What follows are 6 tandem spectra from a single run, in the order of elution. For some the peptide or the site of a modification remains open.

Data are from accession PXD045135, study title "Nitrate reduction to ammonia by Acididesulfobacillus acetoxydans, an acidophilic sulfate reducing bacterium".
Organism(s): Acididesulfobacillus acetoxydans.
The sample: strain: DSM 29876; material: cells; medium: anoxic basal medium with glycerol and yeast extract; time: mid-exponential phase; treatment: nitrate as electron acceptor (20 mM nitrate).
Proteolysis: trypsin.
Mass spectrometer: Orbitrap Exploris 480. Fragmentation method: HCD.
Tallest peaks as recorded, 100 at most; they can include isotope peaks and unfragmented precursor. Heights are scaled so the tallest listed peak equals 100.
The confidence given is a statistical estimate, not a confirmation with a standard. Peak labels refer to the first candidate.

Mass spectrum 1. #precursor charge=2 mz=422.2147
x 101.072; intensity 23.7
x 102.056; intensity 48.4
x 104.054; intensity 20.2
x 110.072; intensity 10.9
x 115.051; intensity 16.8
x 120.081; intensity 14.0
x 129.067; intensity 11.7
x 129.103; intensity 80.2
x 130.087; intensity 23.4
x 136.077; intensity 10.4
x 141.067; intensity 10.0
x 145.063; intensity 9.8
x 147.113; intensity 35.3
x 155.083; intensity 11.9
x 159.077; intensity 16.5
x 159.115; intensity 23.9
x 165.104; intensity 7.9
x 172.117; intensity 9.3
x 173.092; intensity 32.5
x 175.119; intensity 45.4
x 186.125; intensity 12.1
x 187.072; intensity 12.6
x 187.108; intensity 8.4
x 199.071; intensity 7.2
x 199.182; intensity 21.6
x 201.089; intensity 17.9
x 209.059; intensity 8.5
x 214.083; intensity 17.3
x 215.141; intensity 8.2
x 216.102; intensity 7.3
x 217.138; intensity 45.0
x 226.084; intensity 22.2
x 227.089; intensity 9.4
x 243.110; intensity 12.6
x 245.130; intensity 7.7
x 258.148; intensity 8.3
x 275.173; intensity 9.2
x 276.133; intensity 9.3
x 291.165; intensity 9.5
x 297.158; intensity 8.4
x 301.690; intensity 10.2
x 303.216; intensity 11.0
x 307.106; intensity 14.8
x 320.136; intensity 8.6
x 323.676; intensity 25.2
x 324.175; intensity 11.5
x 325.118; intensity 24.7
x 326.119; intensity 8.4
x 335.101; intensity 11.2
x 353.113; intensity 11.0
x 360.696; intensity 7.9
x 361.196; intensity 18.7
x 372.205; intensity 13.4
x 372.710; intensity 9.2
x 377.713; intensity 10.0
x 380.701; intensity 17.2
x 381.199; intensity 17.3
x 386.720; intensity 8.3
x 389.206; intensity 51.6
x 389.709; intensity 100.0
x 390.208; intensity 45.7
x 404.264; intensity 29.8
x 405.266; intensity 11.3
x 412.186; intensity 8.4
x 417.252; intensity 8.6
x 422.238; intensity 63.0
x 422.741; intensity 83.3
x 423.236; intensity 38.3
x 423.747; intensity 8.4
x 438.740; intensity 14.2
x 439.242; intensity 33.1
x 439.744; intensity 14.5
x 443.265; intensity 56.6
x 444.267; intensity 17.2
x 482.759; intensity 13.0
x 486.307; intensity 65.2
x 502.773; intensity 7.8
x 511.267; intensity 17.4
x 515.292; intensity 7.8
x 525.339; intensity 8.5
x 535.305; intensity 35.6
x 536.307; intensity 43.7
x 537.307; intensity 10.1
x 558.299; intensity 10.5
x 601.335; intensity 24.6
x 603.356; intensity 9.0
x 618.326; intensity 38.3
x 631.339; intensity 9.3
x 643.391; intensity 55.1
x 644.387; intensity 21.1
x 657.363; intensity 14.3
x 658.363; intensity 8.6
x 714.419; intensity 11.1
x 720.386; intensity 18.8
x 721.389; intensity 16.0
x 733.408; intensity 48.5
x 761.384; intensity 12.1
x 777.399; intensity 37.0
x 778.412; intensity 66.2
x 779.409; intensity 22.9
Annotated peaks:
| m/z | ion |
|---|---|
| 147.113 | y1 +K |
| 275.173 | y2 +Q |
| 443.265 | y4 +PA |
| 558.299 | y5 +D |
| 657.363 | y6 +V |
| 187.072 | b2 +AD |
| 129.103 | y1-H2O |
| 130.087 | y1-NH3 |
| 159.077 | a2 |
| 258.148 | a3 |
| 101.072 | Imm-Q |
| 444.267 | y4 iso1 |
| 658.363 | y6 iso1 |
Likeliest peptide: ADVDPAQK (confidence 85%)
Modifications: none | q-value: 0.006 | Source protein: AIR synthase related protein, C-terminal domain (DEACI_1918, A0A8S0WNE0) | Position in protein: 979-986 | Taxon: Acididesulfobacillus acetoxydans | Order taken from the database: A1-D2, P5-A6

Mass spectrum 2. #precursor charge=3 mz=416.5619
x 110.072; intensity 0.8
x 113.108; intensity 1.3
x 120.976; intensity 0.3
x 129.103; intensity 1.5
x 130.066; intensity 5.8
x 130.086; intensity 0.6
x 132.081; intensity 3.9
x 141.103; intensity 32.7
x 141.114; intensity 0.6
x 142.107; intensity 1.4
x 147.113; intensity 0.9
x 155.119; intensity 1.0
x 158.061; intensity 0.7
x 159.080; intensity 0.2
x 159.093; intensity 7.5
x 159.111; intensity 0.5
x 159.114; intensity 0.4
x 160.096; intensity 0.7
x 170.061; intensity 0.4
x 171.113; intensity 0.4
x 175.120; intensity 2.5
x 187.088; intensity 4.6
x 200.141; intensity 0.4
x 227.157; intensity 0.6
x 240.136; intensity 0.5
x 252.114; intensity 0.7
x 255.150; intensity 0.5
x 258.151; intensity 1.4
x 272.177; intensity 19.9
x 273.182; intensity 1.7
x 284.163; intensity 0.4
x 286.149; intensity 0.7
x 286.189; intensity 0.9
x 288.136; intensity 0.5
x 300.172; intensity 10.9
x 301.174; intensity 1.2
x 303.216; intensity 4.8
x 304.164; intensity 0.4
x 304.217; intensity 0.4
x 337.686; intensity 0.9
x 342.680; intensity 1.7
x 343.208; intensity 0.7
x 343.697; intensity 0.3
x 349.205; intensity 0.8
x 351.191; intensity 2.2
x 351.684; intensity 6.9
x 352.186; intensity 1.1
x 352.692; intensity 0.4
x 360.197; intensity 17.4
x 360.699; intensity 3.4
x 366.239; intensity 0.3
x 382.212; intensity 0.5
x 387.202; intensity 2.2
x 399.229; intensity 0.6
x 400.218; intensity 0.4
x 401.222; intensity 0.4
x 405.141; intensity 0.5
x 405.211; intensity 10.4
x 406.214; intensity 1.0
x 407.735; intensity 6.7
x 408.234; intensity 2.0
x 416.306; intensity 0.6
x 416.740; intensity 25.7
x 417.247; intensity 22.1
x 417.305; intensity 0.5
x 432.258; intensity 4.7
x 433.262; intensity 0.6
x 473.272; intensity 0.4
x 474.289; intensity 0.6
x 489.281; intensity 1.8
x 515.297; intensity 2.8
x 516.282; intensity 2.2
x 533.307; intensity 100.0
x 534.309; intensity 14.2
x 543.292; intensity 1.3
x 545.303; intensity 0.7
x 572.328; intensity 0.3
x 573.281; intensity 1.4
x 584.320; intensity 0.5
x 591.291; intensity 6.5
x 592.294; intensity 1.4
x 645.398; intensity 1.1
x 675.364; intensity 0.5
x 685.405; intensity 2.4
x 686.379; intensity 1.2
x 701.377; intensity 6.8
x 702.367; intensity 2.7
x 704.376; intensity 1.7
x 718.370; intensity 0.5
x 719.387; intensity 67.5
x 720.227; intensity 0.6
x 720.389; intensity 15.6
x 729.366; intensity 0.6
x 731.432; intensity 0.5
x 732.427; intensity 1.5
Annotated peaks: no ion series assigned
Likeliest peptide: not identified

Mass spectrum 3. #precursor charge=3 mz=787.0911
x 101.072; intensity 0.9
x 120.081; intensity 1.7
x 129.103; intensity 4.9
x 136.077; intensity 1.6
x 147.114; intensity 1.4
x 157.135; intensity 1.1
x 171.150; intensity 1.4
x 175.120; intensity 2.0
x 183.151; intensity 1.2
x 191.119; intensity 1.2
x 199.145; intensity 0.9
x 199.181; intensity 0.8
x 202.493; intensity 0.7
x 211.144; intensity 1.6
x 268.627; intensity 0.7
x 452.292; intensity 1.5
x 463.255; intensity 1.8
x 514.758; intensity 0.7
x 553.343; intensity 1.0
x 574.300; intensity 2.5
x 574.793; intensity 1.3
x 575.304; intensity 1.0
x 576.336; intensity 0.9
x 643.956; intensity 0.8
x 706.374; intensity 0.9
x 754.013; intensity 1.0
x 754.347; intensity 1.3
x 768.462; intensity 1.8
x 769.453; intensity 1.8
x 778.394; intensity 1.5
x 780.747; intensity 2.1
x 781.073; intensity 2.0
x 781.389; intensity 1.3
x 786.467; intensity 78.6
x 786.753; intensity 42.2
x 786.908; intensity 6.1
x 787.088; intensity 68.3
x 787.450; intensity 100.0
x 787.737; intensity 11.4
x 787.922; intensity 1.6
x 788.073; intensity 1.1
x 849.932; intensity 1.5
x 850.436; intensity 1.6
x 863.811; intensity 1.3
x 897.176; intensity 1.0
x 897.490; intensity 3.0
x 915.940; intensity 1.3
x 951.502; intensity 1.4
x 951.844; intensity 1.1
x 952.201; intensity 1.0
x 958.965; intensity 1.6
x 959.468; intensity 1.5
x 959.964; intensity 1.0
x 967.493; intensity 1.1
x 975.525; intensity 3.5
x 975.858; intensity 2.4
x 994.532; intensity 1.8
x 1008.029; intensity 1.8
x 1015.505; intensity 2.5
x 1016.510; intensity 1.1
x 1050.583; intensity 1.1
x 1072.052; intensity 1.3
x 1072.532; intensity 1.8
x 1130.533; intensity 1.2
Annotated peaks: no ion series assigned
Likeliest peptide: no confident match

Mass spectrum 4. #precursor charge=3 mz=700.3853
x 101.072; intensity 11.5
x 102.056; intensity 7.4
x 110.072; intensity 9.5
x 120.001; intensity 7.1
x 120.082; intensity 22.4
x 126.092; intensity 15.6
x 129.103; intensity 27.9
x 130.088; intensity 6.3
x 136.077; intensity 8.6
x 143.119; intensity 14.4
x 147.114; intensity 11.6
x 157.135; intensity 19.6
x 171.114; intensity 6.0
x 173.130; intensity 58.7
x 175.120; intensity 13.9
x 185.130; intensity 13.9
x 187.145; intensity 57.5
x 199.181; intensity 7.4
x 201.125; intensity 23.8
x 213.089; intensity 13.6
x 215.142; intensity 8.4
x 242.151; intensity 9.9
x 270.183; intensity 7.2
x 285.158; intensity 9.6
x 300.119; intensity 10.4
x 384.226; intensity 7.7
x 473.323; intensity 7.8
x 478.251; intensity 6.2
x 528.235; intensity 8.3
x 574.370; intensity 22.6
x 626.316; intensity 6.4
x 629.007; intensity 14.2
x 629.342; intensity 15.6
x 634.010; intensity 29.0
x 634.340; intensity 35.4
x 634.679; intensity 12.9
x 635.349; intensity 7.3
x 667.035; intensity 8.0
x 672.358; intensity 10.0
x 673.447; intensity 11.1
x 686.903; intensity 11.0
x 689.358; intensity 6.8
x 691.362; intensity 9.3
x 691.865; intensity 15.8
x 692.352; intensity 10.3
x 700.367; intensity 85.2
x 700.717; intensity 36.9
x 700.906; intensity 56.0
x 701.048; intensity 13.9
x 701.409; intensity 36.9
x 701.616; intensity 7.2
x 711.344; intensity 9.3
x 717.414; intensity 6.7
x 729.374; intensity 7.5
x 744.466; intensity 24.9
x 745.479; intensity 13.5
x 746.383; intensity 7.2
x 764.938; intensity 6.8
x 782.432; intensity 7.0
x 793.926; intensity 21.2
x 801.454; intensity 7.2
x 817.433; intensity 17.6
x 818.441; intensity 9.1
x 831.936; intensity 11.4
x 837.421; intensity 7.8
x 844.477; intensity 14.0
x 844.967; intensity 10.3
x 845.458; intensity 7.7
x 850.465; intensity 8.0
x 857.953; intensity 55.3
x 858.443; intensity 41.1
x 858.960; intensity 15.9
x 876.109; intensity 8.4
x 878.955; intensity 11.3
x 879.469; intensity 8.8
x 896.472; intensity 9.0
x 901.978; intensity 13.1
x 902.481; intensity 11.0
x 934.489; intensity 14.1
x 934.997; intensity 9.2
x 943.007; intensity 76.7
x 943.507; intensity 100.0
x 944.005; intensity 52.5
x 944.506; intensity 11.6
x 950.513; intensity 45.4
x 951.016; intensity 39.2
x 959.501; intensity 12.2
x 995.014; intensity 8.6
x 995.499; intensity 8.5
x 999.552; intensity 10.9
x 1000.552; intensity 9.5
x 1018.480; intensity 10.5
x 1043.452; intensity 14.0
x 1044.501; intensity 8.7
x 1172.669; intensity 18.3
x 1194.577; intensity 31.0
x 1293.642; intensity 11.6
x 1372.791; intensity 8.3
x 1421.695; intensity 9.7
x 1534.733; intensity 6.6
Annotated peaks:
| m/z | ion |
|---|---|
| 147.114 | y1 +K |
| 746.383 | y5 |
| 817.433 | y6 +A |
| 672.358 | y10++ |
| 857.953 | y13++ +EEI |
| 943.007 | y14++ +K(ac) |
| 629.007 | y14+++ |
| 999.552 | y15++ +L |
| 215.142 | b2 +TL |
| 129.103 | y1-H2O |
| 130.088 | y1-NH3 |
| 729.374 | y5-NH3 |
| 934.489 | y14-NH3++ |
| 626.316 | b5-NH3 |
| 187.145 | a2 |
| 101.072 | Imm-Q |
| 102.056 | Imm-E |
| 126.092 | Imm-K(ac)-NH3 |
| 143.119 | Imm-K(ac) |
| 629.342 | y14+++ iso1 |
| 818.441 | y6 iso1 |
| 934.997 | y14-NH3++ iso1 |
| 943.507 | y14++ iso1 |
| 944.005 | y14++ iso2 |
| 944.506 | y14++ iso3 |
Likeliest peptide: TLK(ac)EEIRQEIAQWREK (confidence 90%)
Modifications: acetylation on K3 | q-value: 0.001 | Source protein: Bifunctional protein FolD (folD, A0A8S0WGR9) | Position in protein: 13-28 | Taxon: Acididesulfobacillus acetoxydans | Order taken from the database: E4-I6, R7-I10, Q12-E15
Probable second peptide in the scan: LAGGVAVIQVGAATETEMKEK (3+, m/z 701.38): b2 185.130, b3 242.151, y11 1194.577, y12 1293.642, y13 1421.695

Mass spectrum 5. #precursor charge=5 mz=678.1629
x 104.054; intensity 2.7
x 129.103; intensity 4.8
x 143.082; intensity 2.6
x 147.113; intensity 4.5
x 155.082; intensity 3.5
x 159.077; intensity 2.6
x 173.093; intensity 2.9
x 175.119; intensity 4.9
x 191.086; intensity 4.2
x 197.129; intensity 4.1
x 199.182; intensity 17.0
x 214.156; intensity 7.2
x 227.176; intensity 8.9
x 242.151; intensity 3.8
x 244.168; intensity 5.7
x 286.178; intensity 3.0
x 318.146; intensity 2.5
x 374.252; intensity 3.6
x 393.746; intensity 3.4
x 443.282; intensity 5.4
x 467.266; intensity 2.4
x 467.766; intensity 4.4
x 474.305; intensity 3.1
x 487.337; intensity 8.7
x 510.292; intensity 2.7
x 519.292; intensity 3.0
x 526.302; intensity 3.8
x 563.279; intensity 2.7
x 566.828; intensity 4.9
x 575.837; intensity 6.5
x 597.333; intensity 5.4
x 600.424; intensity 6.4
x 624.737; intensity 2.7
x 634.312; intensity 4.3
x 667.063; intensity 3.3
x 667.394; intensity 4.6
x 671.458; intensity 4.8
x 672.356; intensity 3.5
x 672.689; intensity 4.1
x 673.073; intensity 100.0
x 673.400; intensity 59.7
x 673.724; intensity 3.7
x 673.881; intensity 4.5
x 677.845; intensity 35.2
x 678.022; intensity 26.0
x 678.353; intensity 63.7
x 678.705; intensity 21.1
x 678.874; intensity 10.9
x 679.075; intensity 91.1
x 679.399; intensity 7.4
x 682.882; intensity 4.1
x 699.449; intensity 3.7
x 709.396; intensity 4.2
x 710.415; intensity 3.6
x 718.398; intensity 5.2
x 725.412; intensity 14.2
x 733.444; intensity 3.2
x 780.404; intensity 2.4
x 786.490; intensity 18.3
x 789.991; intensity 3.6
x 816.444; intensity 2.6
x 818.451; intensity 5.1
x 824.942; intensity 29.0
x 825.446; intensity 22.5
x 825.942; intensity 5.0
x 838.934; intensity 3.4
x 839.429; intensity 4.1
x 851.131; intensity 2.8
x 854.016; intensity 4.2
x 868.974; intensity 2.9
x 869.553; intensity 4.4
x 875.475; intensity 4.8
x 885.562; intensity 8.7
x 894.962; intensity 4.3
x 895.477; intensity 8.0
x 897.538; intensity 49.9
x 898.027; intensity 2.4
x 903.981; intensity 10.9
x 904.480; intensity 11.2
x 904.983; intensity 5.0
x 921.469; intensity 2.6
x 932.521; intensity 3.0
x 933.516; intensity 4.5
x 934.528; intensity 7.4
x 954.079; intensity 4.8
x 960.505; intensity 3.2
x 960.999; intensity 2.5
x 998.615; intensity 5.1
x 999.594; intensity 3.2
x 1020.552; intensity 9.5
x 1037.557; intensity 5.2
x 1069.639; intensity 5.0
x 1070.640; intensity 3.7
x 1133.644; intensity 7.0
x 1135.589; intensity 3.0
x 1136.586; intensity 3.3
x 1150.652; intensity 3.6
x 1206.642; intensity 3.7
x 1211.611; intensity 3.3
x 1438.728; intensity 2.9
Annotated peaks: no ion series assigned
Likeliest peptide: unassigned
A peptide near this m/z would explain some peaks: QLSQLRPDVLVDAILAKR (3+, m/z 679.08): y1 175.119, b2 242.151, y3 374.252, y4 487.337, y5 600.424, y6 671.458, b10 1150.652

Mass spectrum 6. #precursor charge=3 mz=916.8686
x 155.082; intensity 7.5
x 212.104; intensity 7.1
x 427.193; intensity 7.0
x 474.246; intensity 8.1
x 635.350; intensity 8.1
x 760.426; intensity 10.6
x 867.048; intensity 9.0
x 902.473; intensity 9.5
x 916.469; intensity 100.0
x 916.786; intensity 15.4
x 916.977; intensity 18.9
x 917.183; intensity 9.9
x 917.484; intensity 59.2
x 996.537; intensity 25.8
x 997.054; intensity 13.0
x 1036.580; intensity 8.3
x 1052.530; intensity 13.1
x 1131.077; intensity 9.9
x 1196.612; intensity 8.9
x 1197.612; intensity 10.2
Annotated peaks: no ion series assigned
Likeliest peptide: unidentified